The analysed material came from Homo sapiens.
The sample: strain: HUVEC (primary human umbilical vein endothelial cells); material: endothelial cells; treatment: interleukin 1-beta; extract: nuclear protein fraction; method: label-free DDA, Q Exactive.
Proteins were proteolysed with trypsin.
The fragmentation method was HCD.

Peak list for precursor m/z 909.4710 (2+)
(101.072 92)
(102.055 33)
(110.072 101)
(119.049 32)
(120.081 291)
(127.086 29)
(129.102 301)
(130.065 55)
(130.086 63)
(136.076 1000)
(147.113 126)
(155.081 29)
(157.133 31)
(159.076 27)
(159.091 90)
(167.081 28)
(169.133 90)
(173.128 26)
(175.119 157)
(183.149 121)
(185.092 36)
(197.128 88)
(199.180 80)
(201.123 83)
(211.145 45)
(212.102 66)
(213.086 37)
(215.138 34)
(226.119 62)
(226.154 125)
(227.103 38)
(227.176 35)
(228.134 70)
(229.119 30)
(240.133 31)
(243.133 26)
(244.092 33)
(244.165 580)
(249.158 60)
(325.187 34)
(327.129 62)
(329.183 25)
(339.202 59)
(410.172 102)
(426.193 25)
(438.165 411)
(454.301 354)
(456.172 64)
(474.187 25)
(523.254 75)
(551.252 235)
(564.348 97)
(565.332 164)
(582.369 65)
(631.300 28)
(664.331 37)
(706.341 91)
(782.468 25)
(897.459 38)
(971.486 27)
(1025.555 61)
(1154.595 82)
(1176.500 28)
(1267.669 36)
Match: [-17.0265]-QYYLLEDQTVQPLPK
Confidence: 0.99
Modified residues: cyclisation to pyroglutamate on the N-terminus; Molecular formula: C85H128N18O26; Share of listed intensity explained: 72%; Protein: Microspherule protein 1 (MCRS1, Q96EZ8); Location: 260-274; Species: Homo sapiens; Residues whose order the peaks leave open: Q1-Y3, D7-Q8, T9-V10, P12-L13
Ions assigned: 101.072 -> imm(Q) | 102.055 -> imm(E) | 129.102 -> y1-18 | 130.086 -> y1-17 | 136.076 -> imm(Y) | 147.113 -> y1 | 173.128 -> int. TV-28 | 183.149 -> int. PL-28 | 199.180 -> int. LL-28 | 201.123 -> int. TV | 211.145 -> int. PL | 215.138 -> int. LE-28 | 226.119 -> int. QP | 226.154 -> y2-18 | 227.176 -> int. LL | 228.134 -> int. VQ | 243.133 -> int. LE | 244.092 -> int. DQ | 244.165 -> y2 | 325.187 -> int. VQP | 329.183 -> int. QTV | 339.202 -> int. QPL | 410.172 -> a3 | 438.165 -> b3 | 454.301 -> y4 | 523.254 -> a4 | 551.252 -> b4 | 565.332 -> y5-17 | 582.369 -> y5 | 664.331 -> b5 | 782.468 -> y7 | 1025.555 -> y9 | 1154.595 -> y10 | 1267.669 -> y11